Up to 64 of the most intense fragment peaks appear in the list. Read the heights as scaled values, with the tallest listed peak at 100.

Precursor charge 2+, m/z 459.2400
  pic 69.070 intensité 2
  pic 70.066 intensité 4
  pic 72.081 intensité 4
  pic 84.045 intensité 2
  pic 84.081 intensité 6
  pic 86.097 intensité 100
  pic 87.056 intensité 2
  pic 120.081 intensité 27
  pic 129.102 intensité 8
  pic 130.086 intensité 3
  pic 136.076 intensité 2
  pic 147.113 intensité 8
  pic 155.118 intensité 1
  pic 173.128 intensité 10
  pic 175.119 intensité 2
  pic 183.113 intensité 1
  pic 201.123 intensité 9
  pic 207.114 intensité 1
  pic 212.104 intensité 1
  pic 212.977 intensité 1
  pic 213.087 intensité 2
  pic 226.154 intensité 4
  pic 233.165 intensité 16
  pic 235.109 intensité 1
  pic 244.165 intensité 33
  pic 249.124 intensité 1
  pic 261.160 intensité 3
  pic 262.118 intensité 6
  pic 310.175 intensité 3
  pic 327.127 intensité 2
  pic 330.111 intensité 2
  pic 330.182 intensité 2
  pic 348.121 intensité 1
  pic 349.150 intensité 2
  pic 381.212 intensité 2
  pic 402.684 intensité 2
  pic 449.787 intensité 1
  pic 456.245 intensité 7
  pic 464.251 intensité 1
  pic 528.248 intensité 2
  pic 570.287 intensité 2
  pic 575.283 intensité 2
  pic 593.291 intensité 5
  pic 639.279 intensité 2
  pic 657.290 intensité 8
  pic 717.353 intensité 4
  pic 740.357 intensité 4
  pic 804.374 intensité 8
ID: ISFNPDPK 99%
Modifications: none | Formula: C42H64N10O13 | Calculated monoisotopic mass: 916.4654 Da | Mass error: +0.0 ppm | Share of listed intensity explained: 78% | Bonds covered: 5 of 7 | Protein: Carnitine O-palmitoyltransferase 2, mitochondrial (CPT2, Q2KJB7) | Protein positions: 135-142 | Peptide ends: one end was not made by the enzyme
Peak assignments:
ion	m/z
immonium P	70.07
immonium K-NH3	84.08
immonium L/I	86.10
immonium N	87.06
immonium F	120.08
y1-H2O	129.10
y1-NH3	130.09
y1	147.11
a2	173.13
b2-H2O	183.11
b2	201.12
internal-SF-CO	207.11
internal-NP	212.10
internal-PD	213.09
y2-H2O	226.15
internal-SF	235.11
y2	244.17
internal-FN	262.12
internal-NPD	327.13
b3-H2O	330.18
internal-SFN	349.15
y4	456.25
y5	570.29
b6-NH3	657.29
y6	717.35

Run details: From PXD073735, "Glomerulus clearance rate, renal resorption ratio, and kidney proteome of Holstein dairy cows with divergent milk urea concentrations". In terms of species, the sample is from Bos taurus. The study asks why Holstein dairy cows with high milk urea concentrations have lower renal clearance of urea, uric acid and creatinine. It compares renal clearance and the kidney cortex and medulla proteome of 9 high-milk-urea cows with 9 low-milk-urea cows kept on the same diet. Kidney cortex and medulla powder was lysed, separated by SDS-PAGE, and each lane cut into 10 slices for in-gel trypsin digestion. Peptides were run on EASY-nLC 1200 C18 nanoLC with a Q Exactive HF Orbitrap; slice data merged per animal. The proteins were cleaved with trypsin. The data come from Q Exactive HF.